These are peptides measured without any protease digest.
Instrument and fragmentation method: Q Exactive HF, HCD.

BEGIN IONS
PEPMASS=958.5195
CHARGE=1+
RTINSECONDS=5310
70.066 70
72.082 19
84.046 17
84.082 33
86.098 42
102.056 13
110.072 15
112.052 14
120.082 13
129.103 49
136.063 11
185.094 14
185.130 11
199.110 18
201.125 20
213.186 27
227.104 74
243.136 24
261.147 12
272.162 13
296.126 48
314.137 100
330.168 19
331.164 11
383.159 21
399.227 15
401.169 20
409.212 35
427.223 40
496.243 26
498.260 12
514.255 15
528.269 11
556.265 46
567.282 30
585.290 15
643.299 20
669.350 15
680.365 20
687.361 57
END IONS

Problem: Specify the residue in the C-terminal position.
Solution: Leucine or isoleucine (L/I)

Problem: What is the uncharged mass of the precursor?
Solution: Computed: 957.512 Da. Method: (m/z − 1.00728) × 1.

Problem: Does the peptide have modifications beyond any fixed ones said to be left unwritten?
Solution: The answer is no.

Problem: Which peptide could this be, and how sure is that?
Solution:
  LASPESLEL, almost certain, 99%

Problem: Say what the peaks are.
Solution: {"y2": 261.147, "y6": 687.361, "b2": 185.130, "b3": 272.162, "b5": 498.260, "b6": 585.290, "y2-H2O": 243.136, "y6-H2O": 669.350, "b6-H2O": 567.282, "b7-H2O": 680.365, "int. SPE-H2O": 296.126, "int. SPE": 314.137, "int. ESL": 330.168, "int. SPES": 401.169, "int. PESL": 427.223, "int. PESLE": 556.265, "Imm-P": 70.066, "Imm-E-H2O": 84.046, "Imm-L/I": 86.098, "Imm-E": 102.056}

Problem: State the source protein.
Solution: Helicase SRCAP (SRCAP, Q6ZRS2), residues 2558 to 2566.